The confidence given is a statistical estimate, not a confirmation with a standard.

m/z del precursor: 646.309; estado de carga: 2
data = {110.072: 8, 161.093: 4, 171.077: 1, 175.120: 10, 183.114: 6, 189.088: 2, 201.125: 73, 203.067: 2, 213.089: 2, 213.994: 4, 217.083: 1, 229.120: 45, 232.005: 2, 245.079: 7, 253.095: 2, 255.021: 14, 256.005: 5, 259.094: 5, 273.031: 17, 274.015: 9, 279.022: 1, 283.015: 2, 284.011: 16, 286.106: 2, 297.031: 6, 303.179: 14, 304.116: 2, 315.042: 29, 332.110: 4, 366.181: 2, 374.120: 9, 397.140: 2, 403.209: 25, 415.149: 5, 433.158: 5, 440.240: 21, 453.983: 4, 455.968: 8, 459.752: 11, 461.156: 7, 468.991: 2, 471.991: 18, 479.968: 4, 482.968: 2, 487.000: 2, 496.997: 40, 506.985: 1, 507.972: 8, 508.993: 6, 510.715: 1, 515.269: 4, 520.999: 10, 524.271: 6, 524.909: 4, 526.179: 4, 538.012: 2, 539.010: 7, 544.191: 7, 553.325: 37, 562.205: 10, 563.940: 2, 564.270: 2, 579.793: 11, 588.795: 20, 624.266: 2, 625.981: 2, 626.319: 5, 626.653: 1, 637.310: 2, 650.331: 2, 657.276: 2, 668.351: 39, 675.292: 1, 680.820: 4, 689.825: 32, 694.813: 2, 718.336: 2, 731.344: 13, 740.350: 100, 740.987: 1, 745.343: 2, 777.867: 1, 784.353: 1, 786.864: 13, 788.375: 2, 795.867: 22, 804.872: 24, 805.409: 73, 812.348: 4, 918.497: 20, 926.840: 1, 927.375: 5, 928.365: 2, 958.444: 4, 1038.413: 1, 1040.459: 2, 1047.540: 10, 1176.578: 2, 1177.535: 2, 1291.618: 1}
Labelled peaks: 110.07: imm. H, 175.12: y1, 217.08: a2, 245.08: b2, 303.18: y2, 366.18: int(IHD), 374.12: b3, 403.21: y6 2+, 440.24: y3, 459.75: y7 2+, 515.27: y8-H2O 2+, 524.27: y8 2+, 553.33: y4, 579.79: y9-H2O 2+, 588.80: y9 2+, 624.27: b5, 637.31: precursor-H2O 2+, 668.35: y5, 805.41: y6, 918.50: y7, 1047.54: y8, 1176.58: y9, 1291.62: precursor
Assignment: DEEIHDLHQR
Confidence: 99%
Explained intensity: 33%
Observed mass: 1290.603 Da

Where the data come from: The sample was sourced from Homo sapiens. Fragmentation: HCD.